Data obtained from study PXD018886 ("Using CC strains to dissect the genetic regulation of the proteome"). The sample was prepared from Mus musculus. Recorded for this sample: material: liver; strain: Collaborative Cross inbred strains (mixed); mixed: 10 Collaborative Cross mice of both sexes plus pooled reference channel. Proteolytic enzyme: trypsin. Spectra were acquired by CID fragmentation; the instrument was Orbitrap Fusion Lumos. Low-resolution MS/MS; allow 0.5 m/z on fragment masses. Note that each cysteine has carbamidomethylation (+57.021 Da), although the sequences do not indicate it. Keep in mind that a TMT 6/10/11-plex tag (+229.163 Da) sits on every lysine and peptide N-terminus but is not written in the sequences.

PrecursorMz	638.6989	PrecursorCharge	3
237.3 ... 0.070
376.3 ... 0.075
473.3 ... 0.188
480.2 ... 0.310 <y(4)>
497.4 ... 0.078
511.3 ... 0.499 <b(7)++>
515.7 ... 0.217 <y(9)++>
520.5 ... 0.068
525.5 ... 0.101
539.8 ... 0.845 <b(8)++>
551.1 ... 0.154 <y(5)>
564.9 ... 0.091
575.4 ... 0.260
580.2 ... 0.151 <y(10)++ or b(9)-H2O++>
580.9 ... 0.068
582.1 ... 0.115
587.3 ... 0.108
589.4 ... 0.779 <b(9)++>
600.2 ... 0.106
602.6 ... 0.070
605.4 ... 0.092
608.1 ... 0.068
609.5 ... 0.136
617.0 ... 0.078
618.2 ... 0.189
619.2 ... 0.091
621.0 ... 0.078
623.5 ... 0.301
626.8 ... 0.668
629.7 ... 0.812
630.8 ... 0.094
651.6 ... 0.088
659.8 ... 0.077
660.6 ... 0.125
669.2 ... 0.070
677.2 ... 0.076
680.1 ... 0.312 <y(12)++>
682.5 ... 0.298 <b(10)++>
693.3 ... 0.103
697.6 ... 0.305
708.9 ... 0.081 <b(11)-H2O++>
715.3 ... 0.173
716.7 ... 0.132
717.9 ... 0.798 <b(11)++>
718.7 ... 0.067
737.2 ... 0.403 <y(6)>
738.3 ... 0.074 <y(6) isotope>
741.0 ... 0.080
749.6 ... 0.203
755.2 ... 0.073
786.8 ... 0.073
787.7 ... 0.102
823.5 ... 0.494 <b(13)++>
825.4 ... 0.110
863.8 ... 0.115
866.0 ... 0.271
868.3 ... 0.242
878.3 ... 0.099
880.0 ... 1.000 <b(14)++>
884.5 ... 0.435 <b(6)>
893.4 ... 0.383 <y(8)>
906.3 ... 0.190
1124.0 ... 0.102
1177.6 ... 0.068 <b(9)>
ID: VLLSLEHGVWAPNLH
Confidence: secure, 99%
Not ruled out: none found
Molecular formula: C87[13C]4H141N22[15N]O22
Theoretical neutral mass: 1913.0726 Da
Error: +1.2 ppm
Protein: Fatty acid synthase (Fasn, P19096)
Organism: Mus musculus
Observed mass: 1913.075 Da
Cleavage: one end was not made by the enzyme
Stretches of unproven order: V1-L3, S4-E6, P12-N13